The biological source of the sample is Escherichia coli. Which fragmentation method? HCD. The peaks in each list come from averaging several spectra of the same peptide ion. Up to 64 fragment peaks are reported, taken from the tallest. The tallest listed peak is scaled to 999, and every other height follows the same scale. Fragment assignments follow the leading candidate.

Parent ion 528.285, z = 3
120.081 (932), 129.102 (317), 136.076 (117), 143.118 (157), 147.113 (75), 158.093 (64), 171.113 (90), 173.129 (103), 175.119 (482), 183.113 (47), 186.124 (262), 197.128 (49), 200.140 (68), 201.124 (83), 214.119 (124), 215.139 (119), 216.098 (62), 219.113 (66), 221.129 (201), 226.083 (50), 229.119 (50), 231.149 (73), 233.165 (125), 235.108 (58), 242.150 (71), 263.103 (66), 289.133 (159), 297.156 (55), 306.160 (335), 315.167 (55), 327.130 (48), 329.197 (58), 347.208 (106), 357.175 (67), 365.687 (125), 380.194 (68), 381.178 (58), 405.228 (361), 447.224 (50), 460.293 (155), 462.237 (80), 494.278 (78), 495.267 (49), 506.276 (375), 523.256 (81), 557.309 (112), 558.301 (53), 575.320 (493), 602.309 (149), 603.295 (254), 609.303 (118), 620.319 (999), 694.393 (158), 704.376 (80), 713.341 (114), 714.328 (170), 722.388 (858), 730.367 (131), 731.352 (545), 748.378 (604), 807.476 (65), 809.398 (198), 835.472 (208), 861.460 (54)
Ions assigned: 175.119 is y1 | 306.160 is y2 | 405.228 is y3 | 506.276 is y4 | 620.319 is y5 | 748.378 is y6 | 861.460 is y7 | 200.140 is b2 | 347.208 is b3 | 460.293 is b4 | 575.320 is b5 | 722.388 is b6 | 835.472 is b7 | 158.093 is y1-NH3 | 289.133 is y2-NH3 | 602.309 is y5-H2O | 603.295 is y5-NH3 | 730.367 is y6-H2O | 731.352 is y6-NH3 | 365.687 is y6-H2O 2+ | 183.113 is b2-NH3 | 329.197 is b3-H2O | 557.309 is b5-H2O | 704.376 is b6-H2O | 694.393 is a6 | 807.476 is a7 | 173.129 is int TV-CO | 201.124 is int TV | 216.098 is int NT | 219.113 is int AF | 229.119 is int ID | 235.108 is int DF-CO | 242.150 is int LQ | 263.103 is int DF | 297.156 is int NTV-H2O | 315.167 is int NTV | 447.224 is int AFID | 523.256 is int FIDF | 120.081 is imm(F)
Sequence: KAFIDFLQNTVMR
Estimated confidence: 99%
Next best: nothing close
PTMs: none
Monoisotopic mass: 1581.8337 Da
Species: Escherichia coli
Order not fixed by the main ion series: K1-A2